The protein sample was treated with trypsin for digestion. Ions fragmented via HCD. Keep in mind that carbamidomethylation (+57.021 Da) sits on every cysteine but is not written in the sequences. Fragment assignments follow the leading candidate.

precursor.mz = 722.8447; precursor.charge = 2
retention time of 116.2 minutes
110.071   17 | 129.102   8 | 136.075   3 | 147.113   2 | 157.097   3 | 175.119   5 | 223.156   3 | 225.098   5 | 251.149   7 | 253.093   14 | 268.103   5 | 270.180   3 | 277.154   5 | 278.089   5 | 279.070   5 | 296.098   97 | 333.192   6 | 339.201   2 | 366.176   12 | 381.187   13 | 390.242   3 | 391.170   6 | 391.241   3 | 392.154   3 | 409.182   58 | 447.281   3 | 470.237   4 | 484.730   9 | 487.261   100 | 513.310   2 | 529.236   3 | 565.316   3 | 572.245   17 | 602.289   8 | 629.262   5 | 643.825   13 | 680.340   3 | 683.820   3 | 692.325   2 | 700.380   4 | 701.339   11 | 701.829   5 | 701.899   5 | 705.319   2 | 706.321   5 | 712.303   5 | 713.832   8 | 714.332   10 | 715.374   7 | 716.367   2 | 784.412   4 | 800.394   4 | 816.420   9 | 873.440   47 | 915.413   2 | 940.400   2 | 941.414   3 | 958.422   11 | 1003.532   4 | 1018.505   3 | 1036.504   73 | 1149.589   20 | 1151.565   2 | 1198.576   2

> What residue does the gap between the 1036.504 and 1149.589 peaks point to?
Observed 113.085, residue mass 113.084, matched to leucine or isoleucine (L/I).

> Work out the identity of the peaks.
175.119 y1 +R, 487.261 y4 +PNT, 602.289 y5 +D, 715.374 y6 +L, 816.420 y7 +T, 873.440 y8 +G, 1036.504 y9 +Y, 1149.589 y10 +L, 643.825 y11^2 +H, 296.098 b2 +(+43.01)-DH, 409.182 b3 +L, 572.245 b4 +Y, 629.262 b5 +G, 958.422 b8 +TLD, 470.237 y4-17, 278.089 b2-18, 391.170 b3-18, 712.303 b6-18, 268.103 a2, 381.187 a3, 713.832 prec-18^2, 714.332 prec-17^2, 223.156 int(HL-28), 251.149 int(HL), 277.154 int(LY), 110.071 imm. H, 136.075 imm. Y

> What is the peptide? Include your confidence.
#1 (+43.01)-DHLYGTLDPNTR [very high, 99%]

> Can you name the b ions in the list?
b2, b3, b4, b5 and b8.